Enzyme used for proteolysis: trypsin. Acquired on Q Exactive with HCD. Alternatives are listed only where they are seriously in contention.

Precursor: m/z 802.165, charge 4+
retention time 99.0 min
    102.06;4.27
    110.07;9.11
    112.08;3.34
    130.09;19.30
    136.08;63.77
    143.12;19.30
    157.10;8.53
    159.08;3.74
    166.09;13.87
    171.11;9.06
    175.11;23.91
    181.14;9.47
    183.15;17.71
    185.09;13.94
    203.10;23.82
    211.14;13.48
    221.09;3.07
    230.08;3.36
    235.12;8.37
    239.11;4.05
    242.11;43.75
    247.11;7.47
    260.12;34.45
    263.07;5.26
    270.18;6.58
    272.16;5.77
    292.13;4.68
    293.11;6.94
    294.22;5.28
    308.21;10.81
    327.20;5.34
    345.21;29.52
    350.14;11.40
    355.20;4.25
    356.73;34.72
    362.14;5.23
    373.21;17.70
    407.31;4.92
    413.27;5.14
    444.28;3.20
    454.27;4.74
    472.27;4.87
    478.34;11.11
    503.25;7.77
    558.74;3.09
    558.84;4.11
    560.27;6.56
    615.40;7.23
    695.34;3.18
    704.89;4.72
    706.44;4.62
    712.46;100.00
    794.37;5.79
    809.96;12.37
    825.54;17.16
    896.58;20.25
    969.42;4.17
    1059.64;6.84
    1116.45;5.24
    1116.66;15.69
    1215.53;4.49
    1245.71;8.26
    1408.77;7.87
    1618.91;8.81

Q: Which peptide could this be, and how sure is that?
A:
1. TTGIVM[Oxidation]DSGDGVTHTVPIYEGYALPHAILR[Label:13C(6)]: 98%

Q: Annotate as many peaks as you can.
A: 181.14 (y1) | 294.22 (y2) | 407.31 (y3) | 478.34 (y4) | 615.40 (y5) | 308.21 (y5++) | 712.46 (y6) | 356.73 (y6++) | 825.54 (y7) | 413.27 (y7++) | 896.58 (y8) | 1059.64 (y9) | 1116.66 (y10) | 558.84 (y10++) | 1245.71 (y11) | 1408.77 (y12) | 704.89 (y12++) | 1618.91 (y14) | 809.96 (y14++) | 203.10 (b2) | 260.12 (b3) | 373.21 (b4) | 472.27 (b5) | 794.37 (b16++) | 185.09 (b2-H2O) | 242.11 (b3-H2O) | 355.20 (b4-H2O) | 454.27 (b5-H2O) | 175.11 (a2) | 345.21 (a4) | 444.28 (a5) | 143.12 (internal-GI-CO) | 157.10 (internal-GV) | 159.08 (internal-TG) | 171.11 (internal-GI) | 183.15 (internal-PI-CO) | 211.14 (internal-PI) | 221.09 (internal-GY) | 235.12 (internal-PH) | 239.11 (internal-TH) | 247.11 (internal-VM[Oxidation]) | 263.07 (internal-M[Oxidation]D) | 270.18 (internal-GIV) | 272.16 (internal-TGI) | 292.13 (internal-GYA) | 293.11 (internal-YE) | 350.14 (internal-YEG) | 362.14 (internal-VM[Oxidation]D) | 503.25 (internal-PIYE) | 560.27 (internal-PIYEG) | 102.06 (immonium E) | 110.07 (immonium H) | 136.08 (immonium Y)

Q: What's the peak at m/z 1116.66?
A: m/z 1116.66 is labelled y10, which refers to the last 10 residues (GYALPHAILR), charge 1+.

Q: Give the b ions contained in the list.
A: b2, b3, b4, b5 and b16.